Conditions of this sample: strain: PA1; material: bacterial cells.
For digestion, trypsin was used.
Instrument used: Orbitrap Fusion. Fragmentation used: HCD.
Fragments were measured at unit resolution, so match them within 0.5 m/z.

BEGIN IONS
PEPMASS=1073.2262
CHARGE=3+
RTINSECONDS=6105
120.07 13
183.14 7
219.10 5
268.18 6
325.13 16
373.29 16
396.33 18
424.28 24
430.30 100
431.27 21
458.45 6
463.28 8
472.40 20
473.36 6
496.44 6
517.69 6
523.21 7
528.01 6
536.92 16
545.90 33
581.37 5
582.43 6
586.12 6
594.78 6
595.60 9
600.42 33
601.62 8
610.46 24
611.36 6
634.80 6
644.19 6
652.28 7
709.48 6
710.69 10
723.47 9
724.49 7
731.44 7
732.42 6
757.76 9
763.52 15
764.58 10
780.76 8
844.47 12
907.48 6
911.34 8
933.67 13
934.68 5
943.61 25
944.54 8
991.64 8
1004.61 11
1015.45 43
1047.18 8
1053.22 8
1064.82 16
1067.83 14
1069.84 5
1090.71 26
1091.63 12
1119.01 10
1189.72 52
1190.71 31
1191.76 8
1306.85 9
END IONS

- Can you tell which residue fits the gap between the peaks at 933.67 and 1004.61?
  The spacing comes out at 70.94. That corresponds to alanine (A), residue mass 71.04.

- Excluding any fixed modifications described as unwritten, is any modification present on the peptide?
  No modifications to list.

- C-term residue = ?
  Lysine, written K.

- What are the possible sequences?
  TTRQDELVFVPLGGVGEIGMNAGLYGIGPEK
Conf.: 0.99
Other possibilities: none close

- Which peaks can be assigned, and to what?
  120.07 (immonium F); 373.29 (y_3); 430.30 (y_4); 431.27 (y_4+i); 472.40 (b_8^2); 545.90 (b_9^2); 582.43 (y_6-H2O); 595.60 (b_10^2); 600.42 (y_6); 601.62 (y_6+i); 710.69 (y_14^2); 731.44 (b_6); 757.76 (b_14^2); 763.52 (y_7); 844.47 (b_7); 933.67 (y_9); 934.68 (y_9+i); 943.61 (b_8); 944.54 (b_8+i); 1004.61 (y_10); 1015.45 (y_21^2); 1064.82 (y_22^2); 1090.71 (b_9); 1091.63 (b_9+i); 1189.72 (b_10); 1190.71 (b_10+i); 1306.85 (y_13)

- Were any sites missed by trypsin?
  1 in total, after R3.

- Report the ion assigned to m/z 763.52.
  What appears at m/z 763.52 is y_7, namely the last 7 residues (YGIGPEK), charge 1+.